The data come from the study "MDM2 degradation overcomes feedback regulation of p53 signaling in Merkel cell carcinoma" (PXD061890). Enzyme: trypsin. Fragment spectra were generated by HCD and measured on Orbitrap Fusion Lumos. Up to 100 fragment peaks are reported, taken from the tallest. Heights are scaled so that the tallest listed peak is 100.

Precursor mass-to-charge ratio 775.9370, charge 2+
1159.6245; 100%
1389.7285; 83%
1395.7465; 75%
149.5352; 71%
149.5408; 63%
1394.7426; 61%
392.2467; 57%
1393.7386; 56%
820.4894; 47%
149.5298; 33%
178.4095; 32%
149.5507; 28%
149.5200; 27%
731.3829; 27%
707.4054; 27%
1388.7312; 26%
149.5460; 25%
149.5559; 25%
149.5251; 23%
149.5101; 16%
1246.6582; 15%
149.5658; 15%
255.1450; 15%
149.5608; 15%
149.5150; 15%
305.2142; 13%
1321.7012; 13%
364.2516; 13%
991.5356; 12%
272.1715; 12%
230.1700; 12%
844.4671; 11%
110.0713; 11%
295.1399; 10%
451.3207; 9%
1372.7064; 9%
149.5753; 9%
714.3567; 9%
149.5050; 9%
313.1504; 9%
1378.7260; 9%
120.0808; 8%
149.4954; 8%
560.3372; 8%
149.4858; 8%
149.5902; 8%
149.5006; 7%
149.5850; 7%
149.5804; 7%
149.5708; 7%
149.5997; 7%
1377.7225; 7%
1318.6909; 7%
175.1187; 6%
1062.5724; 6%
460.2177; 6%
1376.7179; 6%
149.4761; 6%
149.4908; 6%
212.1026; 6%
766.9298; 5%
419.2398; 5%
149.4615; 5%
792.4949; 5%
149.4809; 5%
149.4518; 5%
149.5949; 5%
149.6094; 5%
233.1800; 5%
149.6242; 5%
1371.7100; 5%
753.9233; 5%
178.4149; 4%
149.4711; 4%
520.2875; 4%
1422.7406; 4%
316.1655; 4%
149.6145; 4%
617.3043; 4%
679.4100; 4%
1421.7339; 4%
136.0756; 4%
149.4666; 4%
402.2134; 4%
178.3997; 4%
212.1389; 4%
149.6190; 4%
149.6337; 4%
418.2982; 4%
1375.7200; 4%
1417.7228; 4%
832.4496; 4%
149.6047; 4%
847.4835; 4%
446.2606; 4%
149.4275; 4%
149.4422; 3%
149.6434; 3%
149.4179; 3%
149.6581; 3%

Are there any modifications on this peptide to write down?
Yes - a TMTpro tag on the N-terminus.

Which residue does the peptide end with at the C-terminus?
Arginine [R].

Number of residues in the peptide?
11 amino acid residues.

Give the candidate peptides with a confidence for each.
(tmtpro)-SPAFLPNTFPR, secure, 99%

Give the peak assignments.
{"y1": 175.12, "y2": 272.17, "y3": 419.24, "y4": 520.29, "y6": 731.38, "y7": 844.47, "y8": 991.54, "y9": 1062.57, "y10": 1159.62, "b1": 392.25, "b3": 560.34, "b4": 707.41, "b5": 820.49, "y2-NH3": 255.15, "y3-NH3": 402.21, "y5-NH3": 617.30, "y6-NH3": 714.36, "a1": 364.25, "a4": 679.41, "a5": 792.49, "precursor-H2O++": 766.93, "internal PNT-H2O": 295.14, "internal PNT": 313.15, "internal PAF": 316.17, "internal PNTF": 460.22, "F immonium": 120.08, "cleaved tag": 305.21}

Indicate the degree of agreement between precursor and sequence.
That is an error of +1.1 ppm, since the calculated m/z is 775.9362.

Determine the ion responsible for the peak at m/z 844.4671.
m/z 844.4671 is due to y7, that is, the last 7 residues (LPNTFPR), charge 1+.

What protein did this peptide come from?
Zinc finger protein 292 (ZNF292, O60281), residues 1462 to 1472.